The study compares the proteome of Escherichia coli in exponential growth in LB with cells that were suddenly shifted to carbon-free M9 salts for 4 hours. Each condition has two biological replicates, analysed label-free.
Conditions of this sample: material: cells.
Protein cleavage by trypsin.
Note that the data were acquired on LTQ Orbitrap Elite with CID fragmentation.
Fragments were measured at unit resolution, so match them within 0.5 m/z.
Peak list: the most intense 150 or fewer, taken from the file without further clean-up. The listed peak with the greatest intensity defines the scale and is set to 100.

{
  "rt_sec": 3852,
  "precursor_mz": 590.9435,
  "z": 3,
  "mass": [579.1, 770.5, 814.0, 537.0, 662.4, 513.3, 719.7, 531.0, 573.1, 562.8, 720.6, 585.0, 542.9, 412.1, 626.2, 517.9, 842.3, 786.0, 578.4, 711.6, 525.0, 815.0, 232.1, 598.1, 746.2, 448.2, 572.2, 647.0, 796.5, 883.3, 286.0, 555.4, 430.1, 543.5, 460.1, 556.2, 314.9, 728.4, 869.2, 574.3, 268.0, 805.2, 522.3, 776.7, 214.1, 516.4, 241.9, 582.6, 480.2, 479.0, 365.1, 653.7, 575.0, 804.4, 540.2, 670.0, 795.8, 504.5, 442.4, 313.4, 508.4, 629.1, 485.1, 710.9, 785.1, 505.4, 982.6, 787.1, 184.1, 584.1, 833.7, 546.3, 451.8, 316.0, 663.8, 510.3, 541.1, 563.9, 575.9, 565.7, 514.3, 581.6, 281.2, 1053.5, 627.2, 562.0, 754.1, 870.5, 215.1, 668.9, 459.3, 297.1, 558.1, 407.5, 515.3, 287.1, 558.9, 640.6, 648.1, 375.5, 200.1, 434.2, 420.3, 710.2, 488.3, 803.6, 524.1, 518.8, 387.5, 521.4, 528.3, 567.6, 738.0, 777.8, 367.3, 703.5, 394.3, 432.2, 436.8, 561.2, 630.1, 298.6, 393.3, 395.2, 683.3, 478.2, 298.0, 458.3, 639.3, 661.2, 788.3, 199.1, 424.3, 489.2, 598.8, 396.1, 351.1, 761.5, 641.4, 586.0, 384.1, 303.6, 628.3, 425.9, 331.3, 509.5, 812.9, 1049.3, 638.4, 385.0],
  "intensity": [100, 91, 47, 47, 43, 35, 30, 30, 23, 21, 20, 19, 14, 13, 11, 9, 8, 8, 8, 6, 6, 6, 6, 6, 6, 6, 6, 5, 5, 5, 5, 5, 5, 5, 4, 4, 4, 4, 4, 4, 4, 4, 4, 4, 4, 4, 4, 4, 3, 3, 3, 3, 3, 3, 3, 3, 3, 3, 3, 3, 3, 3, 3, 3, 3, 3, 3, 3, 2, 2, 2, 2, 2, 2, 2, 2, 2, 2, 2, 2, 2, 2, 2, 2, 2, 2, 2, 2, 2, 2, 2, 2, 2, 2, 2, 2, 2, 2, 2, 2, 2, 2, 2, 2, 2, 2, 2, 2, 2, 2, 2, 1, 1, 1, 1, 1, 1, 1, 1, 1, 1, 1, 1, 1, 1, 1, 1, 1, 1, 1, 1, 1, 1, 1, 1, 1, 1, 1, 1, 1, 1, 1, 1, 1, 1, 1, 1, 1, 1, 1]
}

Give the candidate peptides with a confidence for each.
{"SGSTDQAVRDQFNSMK": 0.99}

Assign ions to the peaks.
[(770.5, "y13²⁺"), (814.0, "y14²⁺"), (662.4, "y11²⁺"), (513.3, "y8²⁺"), (719.7, "y12²⁺"), (573.1, "b11²⁺"), (562.8, "y9²⁺"), (585.0, "precursor-H2O³⁺"), (542.9, "y14³⁺"), (626.2, "y5"), (232.1, "b3"), (746.2, "b8"), (448.2, "b5"), (869.2, "y7"), (365.1, "y3"), (627.2, "y5 13C")]